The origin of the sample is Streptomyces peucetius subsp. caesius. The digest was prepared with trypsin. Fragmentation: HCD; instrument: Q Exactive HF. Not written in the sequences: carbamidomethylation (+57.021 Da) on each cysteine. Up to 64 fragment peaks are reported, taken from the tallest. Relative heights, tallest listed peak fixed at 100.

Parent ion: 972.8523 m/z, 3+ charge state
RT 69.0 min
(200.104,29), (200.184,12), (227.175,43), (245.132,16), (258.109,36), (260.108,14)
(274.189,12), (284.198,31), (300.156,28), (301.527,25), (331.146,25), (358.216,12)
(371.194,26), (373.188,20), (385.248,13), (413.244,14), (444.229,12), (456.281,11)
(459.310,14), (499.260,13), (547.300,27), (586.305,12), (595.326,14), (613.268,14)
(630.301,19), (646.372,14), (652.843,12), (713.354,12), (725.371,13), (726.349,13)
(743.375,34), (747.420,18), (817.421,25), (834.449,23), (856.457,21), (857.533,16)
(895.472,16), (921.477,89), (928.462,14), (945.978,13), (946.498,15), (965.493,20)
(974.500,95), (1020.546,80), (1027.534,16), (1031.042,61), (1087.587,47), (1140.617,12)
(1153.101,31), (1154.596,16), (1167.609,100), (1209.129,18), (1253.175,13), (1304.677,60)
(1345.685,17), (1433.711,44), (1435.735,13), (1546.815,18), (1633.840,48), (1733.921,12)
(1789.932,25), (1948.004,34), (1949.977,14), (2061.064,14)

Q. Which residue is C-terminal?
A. R = arginine.

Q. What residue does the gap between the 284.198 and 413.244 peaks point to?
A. A gap of 129.046 fits glutamate (E), residue mass 129.043.

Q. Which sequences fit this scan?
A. {"LIGEAQMLIGTGVSLEHFVSSTVSWVR": 0.99}

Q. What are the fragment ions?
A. 200.104 (AQ internal), 227.175 (b2), 245.132 (ML internal), 258.109 (GEA internal), 260.108 (QM internal), 274.189 (y2), 284.198 (b3), 300.156 (IGE internal), 331.146 (AQM internal), 358.216 (MLI internal), 371.194 (IGEA internal), 373.188 (QML internal), 385.248 (a4), 413.244 (b4), 444.229 (AQML internal), 547.300 (y4), 646.372 (y5), 652.843 (y11 2+), 725.371 (b7-H2O), 726.349 (b7-NH3), 743.375 (b7), 747.420 (y6), 817.421 (y14 2+), 834.449 (y7), 856.457 (b8), 895.472 (y16 2+), 921.477 (y8), 945.978 (y17 2+), 965.493 (y18-H2O 2+), 974.500 (y18 2+), 1020.546 (y9), 1031.042 (y19 2+), 1087.587 (y20 2+), 1153.101 (y21 2+), 1167.609 (y10), 1304.677 (y11), 1345.685 (y25 2+), 1433.711 (y12), 1546.815 (y13), 1633.840 (y14), 1789.932 (y16), 1948.004 (y18), 2061.064 (y19)